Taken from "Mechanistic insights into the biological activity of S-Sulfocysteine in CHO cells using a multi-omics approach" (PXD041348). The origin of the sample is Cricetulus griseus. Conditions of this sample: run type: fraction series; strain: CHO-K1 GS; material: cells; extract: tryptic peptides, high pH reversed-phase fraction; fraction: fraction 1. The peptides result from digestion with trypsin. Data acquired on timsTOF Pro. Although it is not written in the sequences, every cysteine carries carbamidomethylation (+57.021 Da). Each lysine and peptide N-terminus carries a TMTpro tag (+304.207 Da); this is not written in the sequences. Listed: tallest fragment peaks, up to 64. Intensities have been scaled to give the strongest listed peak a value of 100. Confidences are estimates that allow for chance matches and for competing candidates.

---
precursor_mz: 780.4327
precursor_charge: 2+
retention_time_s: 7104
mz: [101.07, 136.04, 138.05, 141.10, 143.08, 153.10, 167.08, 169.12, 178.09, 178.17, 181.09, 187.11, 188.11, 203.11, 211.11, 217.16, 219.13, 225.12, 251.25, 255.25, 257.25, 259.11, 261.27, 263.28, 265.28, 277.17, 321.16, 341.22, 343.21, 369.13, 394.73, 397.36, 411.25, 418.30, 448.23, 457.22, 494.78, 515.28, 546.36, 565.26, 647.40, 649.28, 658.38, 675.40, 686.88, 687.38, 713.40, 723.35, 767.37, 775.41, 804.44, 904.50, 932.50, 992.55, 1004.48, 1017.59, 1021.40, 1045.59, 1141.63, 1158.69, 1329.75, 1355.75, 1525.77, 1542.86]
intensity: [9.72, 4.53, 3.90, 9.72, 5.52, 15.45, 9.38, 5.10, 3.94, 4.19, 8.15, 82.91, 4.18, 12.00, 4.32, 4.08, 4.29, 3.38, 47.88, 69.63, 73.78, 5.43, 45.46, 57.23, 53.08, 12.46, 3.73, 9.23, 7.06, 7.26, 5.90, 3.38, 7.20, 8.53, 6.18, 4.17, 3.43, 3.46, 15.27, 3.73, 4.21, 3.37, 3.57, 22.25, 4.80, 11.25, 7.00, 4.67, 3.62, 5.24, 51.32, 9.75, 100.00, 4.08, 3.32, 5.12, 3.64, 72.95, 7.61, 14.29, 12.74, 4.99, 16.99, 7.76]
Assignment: LQEEQLLNTPA
ID confidence: 99%
Elemental formula: C62[13C]7H115N15[15N]2O23
Monoisotopic mass: 1558.8527 Da
Mass error: -1.2 ppm
Intensity explained: 39%
Neutral mass: 1558.851 Da
What each peak is: imm. Q 101.07 | y2 187.11 | b1 418.30 | y5 515.28 | b2 546.36 | a3 647.40 | b3-NH3 658.38 | b3 675.40 | b4 804.44 | a5 904.50 | b5 932.50 | a6 1017.59 | b6 1045.59 | b7-NH3 1141.63 | b9-H2O 1355.75